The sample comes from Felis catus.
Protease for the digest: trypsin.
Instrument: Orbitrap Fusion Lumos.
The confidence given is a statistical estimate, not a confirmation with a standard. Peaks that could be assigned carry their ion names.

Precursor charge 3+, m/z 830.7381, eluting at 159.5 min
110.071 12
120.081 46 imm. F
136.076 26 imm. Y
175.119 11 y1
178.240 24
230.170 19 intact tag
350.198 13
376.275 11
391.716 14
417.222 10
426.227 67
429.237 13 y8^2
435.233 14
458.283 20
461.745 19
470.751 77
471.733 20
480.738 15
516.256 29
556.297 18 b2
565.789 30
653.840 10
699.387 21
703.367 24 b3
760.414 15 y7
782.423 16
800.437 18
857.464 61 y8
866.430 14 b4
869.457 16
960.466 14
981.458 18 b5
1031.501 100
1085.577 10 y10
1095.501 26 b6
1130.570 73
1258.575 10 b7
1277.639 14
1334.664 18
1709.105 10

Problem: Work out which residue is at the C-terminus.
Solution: Arginine, i.e. R.

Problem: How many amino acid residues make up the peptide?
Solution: Number of residues: 18.

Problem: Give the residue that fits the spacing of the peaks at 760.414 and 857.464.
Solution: Spacing 97.050 -> proline (P), residue mass 97.053.

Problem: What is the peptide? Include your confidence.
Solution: [+229.1629]-YYFYDNYFDLPGALLC[+57.0215]AR, 0.99

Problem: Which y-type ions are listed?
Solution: y1, y7, y8 and y10.

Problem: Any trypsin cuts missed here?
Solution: No missed cleavages.

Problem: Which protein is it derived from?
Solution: 5'-nucleotidase domain containing 1 (NT5DC1, A0ABI7XHP1), residues 124 to 141.